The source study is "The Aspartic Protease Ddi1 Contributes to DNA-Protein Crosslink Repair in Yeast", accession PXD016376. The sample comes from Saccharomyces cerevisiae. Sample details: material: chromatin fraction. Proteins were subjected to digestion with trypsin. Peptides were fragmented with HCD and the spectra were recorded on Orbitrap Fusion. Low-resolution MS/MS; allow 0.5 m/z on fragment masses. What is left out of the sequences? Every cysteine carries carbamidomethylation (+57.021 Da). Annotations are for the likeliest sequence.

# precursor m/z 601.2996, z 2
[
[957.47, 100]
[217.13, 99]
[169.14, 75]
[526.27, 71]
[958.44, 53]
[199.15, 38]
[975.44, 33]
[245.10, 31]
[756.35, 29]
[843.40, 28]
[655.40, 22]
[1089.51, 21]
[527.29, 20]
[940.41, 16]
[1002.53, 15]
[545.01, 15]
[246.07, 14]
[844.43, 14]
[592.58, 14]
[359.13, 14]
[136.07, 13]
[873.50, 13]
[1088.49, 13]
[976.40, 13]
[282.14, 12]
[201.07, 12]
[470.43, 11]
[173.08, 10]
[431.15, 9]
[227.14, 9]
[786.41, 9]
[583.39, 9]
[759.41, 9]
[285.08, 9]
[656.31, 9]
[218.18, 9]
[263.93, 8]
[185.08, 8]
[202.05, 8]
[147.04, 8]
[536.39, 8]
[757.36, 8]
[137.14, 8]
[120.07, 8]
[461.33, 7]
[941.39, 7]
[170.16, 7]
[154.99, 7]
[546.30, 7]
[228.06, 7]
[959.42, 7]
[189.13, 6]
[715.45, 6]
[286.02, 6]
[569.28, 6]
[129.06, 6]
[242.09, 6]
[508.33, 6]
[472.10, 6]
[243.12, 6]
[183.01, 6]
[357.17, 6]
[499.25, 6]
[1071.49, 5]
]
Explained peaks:
185.08: y(1) +R[Label:13C(6)15N(4)]
282.14: y(2) +P
526.27: y(4) +PF
655.40: y(5) +E
756.35: y(6) +T
843.40: y(7) +S
957.47: y(8) +N
1088.49: y(9) +M
545.01: y(9)^2
245.10: b(2) +LM
359.13: b(3) +N
508.33: y(4)-H2O
940.41: y(8)-NH3
1071.49: y(9)-NH3
227.14: b(2)-H2O
217.13: a(2)
592.58: parent-H2O^2
120.07: Imm-F
527.29: y(4) 13C
656.31: y(5) 13C
757.36: y(6) 13C
844.43: y(7) 13C
941.39: y(8)-NH3 13C
958.44: y(8) 13C
Peptide candidates:
1. LMNSTEPFPR[Label:13C(6)15N(4)] - confident, 99%
Formula: C46[13C]6H82N10[15N]4O16S; Theoretical neutral mass: 1200.5837 Da; Error: +0.8 ppm; Cleavages seen: 8 of 9; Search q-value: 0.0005; From protein: Transaldolase (TAL1, P15019); Position in protein: 264-273; Species: Saccharomyces cerevisiae